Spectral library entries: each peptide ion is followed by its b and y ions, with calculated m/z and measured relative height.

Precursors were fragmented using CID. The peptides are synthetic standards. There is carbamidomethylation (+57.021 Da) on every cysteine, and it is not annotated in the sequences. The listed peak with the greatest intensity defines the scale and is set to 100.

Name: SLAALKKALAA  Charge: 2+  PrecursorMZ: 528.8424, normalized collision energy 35
161.092	3	y2
201.123	28	b2
272.160	27	b3
274.176	2	y3
343.198	16	b4
357.747	5	y7^2+
392.258	1	b8^2+
393.266	17	y8^2+
428.784	100	y9^2+
448.800	11	b9^2+
456.282	9	b5
473.308	19	y5
484.319	18	b10^2+
485.326	9	y10^2+
584.377	3	b6
601.403	36	y6
712.472	4	b7
714.487	26	y7
783.509	8	b8
785.524	20	y8
856.561	25	y9
896.593	12	b9

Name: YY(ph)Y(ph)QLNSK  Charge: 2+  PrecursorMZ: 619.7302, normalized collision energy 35
234.145	15	y2
295.169	2	y5^2+
348.188	24	y3
407.100	54	b2
461.272	25	y4
538.198	6	y7^2+
589.330	21	y5
650.130	30	b3
778.188	28	b4
832.360	100	y6
891.273	22	b5
1005.315	15	b6
1075.390	26	y7
1092.348	7	b7

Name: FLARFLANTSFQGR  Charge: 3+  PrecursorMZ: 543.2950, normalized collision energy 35
232.140	11	y2
254.137	4	y4^2+
261.160	27	b2
297.653	4	y5^2+
318.187	4	b5^2+
332.197	2	b3
348.177	9	y6^2+
360.199	44	y3
374.729	16	b6^2+
405.199	16	y7^2+
410.247	24	b7^2+
440.717	9	y8^2+
467.269	22	b8^2+
488.298	13	b4
497.259	4	y9^2+
507.267	100	y4
517.793	40	b9^2+
561.309	42	b10^2+
570.793	2	y10^2+
594.299	60	y5
634.843	7	b11^2+
635.366	9	b5
648.844	4	y11^2+
684.363	84	y12^2+
695.347	18	y6
698.872	11	b12^2+
727.383	4	b13^2+
740.905	11	y13^2+
748.450	22	b6
809.390	13	y7
819.488	38	b7
880.427	7	y8
933.531	18	b8
1034.578	2	b9

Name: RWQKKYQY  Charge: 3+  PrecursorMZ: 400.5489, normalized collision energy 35
182.081	55	y1
236.127	8	b3^2+
310.140	14	y2
343.188	22	b2
364.222	14	b5^2+
365.200	10	y5^2+
429.229	2	y6^2+
445.753	29	b6^2+
471.246	24	b3
473.203	4	y3
509.783	100	b7^2+
599.341	12	b4
601.298	10	y4
727.436	4	b5
729.393	6	y5

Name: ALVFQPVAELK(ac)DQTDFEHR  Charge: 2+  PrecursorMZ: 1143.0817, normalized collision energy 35
431.265	5	b4
441.220	5	y3
559.324	6	b5
588.289	24	y4
609.281	1	y9^2+
619.861	1	b11^2+
656.377	3	b6
665.823	2	y10^2+
703.316	13	y5
755.445	6	b7
765.863	6	y12^2+
791.927	2	b14^2+
804.363	14	y6
826.482	7	b8
849.441	1	b15^2+
863.923	68	y14^2+
922.975	3	b16^2+
927.953	8	y15^2+
932.422	51	y7
955.525	13	b9
987.496	2	b17^2+
1001.487	41	y16^2+
1047.449	43	y8
1051.021	25	y17^2+
1056.026	3	b18^2+
1068.609	12	b10
1107.563	4	y18^2+
1217.555	34	y9
1238.714	8	b11
1330.639	32	y10
1353.741	14	b12
1459.681	29	y11
1481.800	4	b13
1530.718	35	y12
1582.848	2	b14
1629.787	7	y13
1697.875	6	b15
1726.839	100	y14
1844.943	3	b16
1854.898	5	y15
1973.985	3	b17